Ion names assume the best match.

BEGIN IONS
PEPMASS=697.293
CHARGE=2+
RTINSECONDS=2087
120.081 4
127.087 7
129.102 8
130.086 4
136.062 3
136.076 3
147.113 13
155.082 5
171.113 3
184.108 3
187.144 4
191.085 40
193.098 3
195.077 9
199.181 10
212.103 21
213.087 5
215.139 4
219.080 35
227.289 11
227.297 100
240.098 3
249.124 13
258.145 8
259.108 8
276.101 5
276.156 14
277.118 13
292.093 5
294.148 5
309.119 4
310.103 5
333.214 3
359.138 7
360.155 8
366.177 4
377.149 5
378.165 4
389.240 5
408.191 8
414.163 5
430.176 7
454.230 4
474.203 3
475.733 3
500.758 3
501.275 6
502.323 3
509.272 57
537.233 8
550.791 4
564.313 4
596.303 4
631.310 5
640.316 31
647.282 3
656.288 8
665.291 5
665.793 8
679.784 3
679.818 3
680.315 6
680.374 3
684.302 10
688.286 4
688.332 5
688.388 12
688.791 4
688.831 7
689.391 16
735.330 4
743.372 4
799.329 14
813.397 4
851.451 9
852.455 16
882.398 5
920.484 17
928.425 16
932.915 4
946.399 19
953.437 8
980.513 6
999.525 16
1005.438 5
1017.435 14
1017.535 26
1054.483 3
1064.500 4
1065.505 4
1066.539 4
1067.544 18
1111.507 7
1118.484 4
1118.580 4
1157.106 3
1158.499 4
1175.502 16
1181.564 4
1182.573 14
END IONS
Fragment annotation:
120.081,imm F
129.102,y1-H2O
130.086,y1-NH3
147.113,y1
155.082,b2-CH4SO
191.085,a2
219.080,b2
276.101,b3
277.118,y2-NH3
294.148,y2
359.138,b4-H2O
377.149,b4
408.191,y3
430.176,b5-H2O
537.233,y4
665.291,p-CH4SO²⁺
684.302,y5
688.286,p-H2O²⁺
688.791,p-H2O²⁺ isotope
735.330,y6-CH4SO
799.329,y6
882.398,y7-CH4SO
946.399,y7
953.437,y8-CH4SO
1017.435,y8
1054.483,y9-CH4SO
1111.507,y10-CH4SO
1118.484,y9
1175.502,y10
Candidates, best first:
- M[+15.9949]AGTAFDFENM[+15.9949]K - 99%
Share of listed intensity explained: 30%; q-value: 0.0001; Precursor neutral mass: 1392.571 Da; Order not fixed by the main ion series: M1-A2
Likely co-fragmented peptide: NPDSQYGELIEK, charge 2, m/z 696.84; its peaks: b2 212.103, y2 276.156, y3 389.240, b4 414.163, y4 502.323, y6 688.388, y7 851.451, y9 1066.539, y10 1181.564

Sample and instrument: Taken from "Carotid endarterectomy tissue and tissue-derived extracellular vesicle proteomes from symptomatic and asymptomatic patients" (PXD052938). Taxonomy: Homo sapiens. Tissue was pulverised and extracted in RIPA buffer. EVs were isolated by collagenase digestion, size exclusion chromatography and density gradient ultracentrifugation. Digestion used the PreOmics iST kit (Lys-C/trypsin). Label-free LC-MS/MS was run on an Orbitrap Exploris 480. The enzyme used for digestion was trypsin. Instrument: Orbitrap Exploris 480; fragmentation: HCD.